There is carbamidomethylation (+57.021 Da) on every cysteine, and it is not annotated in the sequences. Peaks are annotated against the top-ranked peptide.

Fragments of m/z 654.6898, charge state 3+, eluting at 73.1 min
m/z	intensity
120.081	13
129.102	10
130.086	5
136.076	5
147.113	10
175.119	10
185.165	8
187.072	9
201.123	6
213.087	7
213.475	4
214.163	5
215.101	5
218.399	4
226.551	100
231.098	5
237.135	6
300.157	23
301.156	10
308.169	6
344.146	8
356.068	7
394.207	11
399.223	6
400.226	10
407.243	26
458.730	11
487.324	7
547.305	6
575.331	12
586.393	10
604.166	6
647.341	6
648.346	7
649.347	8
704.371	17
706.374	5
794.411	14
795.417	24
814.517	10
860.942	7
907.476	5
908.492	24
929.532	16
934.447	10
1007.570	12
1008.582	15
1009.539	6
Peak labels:
mz,ion
147.113,y1 +K
487.324,y4 +QIV
586.393,y5 +V
814.517,y7 +EV
929.532,y8 +D
237.135,b2 +HV
308.169,b3 +A
407.243,b4 +V
575.331,b6 +PA
704.371,b7 +E
908.492,b17++
129.102,y1-H2O
130.086,y1-NH3
394.207,b8-H2O++
458.730,b9-H2O++
344.146,int. EVD
What it could be: {"HVAVPAETEVDEVVQIVK": "firm, 99%"}
Error: +0.3 ppm
Intensity explained: 34%
Backbone bonds with an ion: 10 of 17
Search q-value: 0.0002
Protein match: C-1-tetrahydrofolate synthase, cytoplasmic (FOMPIDRAFT_1126251, S8DZW3)
Protein positions: 73-90
Measured neutral mass: 1961.048 Da
Order not fixed by the main ion series: H1-V2, P5-A6, T8-V10, E12-V13, Q15-V17

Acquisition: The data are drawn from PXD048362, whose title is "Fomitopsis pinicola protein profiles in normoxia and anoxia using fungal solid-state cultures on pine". The sample material stems from Fomitopsis pinicola. Peptides were produced with trypsin as the protease. Instrument: Orbitrap Exploris 480.